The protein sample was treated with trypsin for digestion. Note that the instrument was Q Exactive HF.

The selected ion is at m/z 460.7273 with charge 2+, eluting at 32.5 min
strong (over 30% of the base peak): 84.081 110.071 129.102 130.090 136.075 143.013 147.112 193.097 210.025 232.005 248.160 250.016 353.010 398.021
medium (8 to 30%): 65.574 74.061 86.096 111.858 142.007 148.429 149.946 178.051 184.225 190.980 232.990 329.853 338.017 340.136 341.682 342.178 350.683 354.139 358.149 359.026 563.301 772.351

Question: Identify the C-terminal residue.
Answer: K (lysine).

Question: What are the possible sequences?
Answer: GYHTDVTK (95%)

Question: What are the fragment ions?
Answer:
- 110.071: imm H
- 147.112: y(1)
- 84.081: imm K-17
- 193.097: a(2)
- 129.102: y(1)-18
- 248.160: y(2)
- 136.075: imm Y
- 350.683: y(6)^2
- 340.136: b(3)-18
- 341.682: y(6)-18^2
- 354.139: int. HTD
- 74.061: imm T
- 563.301: y(5)
- 358.149: b(3)

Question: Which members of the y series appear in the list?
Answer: y1, y2, y5 and y6.

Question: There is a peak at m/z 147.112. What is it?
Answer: The ion observed at m/z 147.112 is y(1). It represents the last residue (K), charge 1+.

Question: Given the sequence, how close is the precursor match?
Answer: With a calculated m/z of 460.7272, the error comes to +0.1 ppm.

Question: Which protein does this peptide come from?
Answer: Zinc-binding lipoprotein AdcA (adcA, O05703, Streptococcus pneumoniae), residues 385 to 392.